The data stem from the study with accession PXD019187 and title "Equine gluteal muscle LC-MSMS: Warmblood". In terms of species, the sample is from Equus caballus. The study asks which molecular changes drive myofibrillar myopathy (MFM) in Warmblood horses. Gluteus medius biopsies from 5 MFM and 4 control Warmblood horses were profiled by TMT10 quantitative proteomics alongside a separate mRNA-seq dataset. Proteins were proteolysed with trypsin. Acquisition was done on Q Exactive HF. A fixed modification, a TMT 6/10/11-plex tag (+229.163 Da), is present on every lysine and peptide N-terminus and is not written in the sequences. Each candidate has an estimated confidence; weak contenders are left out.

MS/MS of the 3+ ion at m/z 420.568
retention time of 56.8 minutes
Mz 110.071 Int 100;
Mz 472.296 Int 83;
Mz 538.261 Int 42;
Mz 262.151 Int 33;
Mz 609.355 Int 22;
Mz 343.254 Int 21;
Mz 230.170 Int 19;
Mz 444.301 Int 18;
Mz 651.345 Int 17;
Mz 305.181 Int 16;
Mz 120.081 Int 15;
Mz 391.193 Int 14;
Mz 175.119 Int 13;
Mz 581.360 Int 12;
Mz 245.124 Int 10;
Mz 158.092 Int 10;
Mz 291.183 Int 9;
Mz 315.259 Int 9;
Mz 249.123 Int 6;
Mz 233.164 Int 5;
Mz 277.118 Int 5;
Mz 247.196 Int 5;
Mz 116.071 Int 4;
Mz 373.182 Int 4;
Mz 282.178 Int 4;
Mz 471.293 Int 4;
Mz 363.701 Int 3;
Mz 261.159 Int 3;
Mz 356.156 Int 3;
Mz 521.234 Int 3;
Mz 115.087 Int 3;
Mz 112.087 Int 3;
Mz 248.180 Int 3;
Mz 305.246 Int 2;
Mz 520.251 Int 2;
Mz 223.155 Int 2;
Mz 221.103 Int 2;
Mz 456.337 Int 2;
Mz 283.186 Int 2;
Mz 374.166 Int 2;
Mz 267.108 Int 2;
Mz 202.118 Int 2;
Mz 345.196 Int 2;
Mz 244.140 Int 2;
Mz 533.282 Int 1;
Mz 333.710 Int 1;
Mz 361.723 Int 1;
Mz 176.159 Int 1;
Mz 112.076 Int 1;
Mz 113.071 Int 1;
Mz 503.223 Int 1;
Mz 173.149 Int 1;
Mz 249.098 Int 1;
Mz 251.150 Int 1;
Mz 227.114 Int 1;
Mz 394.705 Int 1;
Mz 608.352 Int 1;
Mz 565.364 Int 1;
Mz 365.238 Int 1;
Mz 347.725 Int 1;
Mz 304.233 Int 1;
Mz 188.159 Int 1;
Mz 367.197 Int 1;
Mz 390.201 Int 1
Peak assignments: y1+ = 175.119, y2+ = 262.151, y3+ = 391.193, y4+ = 538.261, y5+ = 651.345, y6++ = 394.705, b1+ = 343.254, b2+ = 472.296, b3+ = 609.355, b3++ = 305.181, b4++ = 361.723, y1-NH3+ = 158.092, y2-H2O+ = 244.140, y2-NH3+ = 245.124, y3-H2O+ = 373.182, y3-NH3+ = 374.166, y4-H2O+ = 520.251, y4-NH3+ = 521.234, a1+ = 315.259, a2+ = 444.301, a3+ = 581.360, int HL-CO = 223.155, int LF-CO = 233.164, int EH-H2O = 249.098, int FE-CO = 249.123, int HL = 251.150, int LF = 261.159, int EH = 267.108, int FE = 277.118, int LFE = 390.201, immonium H = 110.071, immonium R-NH3 = 112.087, immonium F = 120.081, intact tag = 230.170
Best hit: LEHLFESR [0.99]
Formula: C54[13C]4H91N14[15N]O16
Intensity explained: 88%
Cleavages seen: 7 of 7
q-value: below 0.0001
Source protein: Formin homology 2 domain containing 1 (FHOD1, A0A9L0S7N4)
Location: 704-711
Organism: Equus caballus
Stretches of unproven order: none